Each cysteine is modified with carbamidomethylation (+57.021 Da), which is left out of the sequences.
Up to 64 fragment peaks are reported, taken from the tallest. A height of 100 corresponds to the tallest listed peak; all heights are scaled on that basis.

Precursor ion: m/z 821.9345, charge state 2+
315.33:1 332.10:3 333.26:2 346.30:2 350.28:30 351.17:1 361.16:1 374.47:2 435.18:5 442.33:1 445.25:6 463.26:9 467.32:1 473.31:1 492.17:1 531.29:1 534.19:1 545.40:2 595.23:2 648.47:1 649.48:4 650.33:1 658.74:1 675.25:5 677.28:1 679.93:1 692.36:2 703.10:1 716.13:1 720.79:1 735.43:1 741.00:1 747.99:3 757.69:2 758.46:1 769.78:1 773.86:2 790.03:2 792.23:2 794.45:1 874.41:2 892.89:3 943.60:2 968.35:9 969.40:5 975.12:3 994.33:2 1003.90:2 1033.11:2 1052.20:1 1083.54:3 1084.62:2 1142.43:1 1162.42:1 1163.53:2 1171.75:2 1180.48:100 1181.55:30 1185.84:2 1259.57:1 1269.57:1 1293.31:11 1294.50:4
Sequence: LVHIPDFGDFQLNK, secure
Monoisotopic mass: 1641.8515 Da; Mass error: +1.8 ppm; Bond coverage: 5 of 13; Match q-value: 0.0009; Protein: Ribosome biogenesis protein TSR1 (TSR1, Q07381); Protein's organism: Saccharomyces cerevisiae
Labelled peaks: b(3)-H2O (332.10), b(3) (350.28), b(3) isotope (351.17), a(4) (435.18), b(4)-H2O (445.25), b(4) (463.26), y(5) (649.48), y(5) isotope (650.33), b(6) (675.25), y(8) (968.35), y(8) isotope (969.40), b(9) (994.33), y(9) (1083.54), y(9) isotope (1084.62), y(10) (1180.48), y(10) isotope (1181.55), y(11) (1293.31), y(11) isotope (1294.50)

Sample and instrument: Source species: Saccharomyces cerevisiae. The study asks whether the yeast Hsp70 chaperone Ssa1 is differentially post-translationally modified after heat shock. Ssa1 from unstressed and heat-shocked (37 °C, 30 min) cells was analysed by LC-MS/MS. Interactomes of acetylation-mimic (4Q) and non-acetylatable (4R) Ssa1 mutants were compared by 18O-labelling quantitative proteomics. Peptides were generated by digestion with trypsin. The fragment scans are low resolution (about ±0.5 m/z).